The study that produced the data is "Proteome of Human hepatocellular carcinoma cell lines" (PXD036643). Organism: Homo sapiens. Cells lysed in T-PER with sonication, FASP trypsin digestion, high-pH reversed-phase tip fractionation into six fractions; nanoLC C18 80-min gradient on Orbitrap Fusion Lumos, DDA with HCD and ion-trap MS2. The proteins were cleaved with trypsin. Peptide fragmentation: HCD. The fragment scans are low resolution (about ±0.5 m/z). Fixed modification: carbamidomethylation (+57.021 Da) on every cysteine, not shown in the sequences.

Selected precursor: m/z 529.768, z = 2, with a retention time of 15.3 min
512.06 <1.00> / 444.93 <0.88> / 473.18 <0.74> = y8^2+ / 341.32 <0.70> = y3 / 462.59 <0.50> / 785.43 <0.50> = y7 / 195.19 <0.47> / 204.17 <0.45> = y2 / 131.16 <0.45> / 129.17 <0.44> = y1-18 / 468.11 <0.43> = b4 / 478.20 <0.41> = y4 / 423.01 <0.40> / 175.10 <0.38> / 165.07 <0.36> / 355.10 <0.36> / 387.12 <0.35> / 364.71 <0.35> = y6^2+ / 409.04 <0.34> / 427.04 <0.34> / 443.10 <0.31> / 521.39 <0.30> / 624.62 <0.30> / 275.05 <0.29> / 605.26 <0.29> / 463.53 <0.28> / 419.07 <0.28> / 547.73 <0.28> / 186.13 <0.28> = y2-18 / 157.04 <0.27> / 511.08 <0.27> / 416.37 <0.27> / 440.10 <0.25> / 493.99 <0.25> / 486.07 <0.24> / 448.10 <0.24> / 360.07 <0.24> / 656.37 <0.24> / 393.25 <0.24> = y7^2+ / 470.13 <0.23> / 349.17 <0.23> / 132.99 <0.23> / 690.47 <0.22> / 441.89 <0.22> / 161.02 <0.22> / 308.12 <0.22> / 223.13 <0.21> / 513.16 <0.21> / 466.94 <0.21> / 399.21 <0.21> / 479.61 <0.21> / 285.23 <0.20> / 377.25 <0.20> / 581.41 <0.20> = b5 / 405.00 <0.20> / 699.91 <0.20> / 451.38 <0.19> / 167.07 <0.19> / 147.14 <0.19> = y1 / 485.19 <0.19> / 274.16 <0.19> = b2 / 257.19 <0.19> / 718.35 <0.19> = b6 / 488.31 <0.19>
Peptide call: LCGHLHHGK (secure)
PTMs: only the fixed ones | Elemental formula: C45H71N17O11S | Monoisotopic mass: 1057.5240 Da | Share of listed intensity explained: 26% | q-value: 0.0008 | Source protein: 116 kDa U5 small nuclear ribonucleoprotein component (EFTUD2, Q15029) | Position in protein: 134-142 | Measured neutral mass: 1057.521 Da | Peptide ends: one end was not made by the enzyme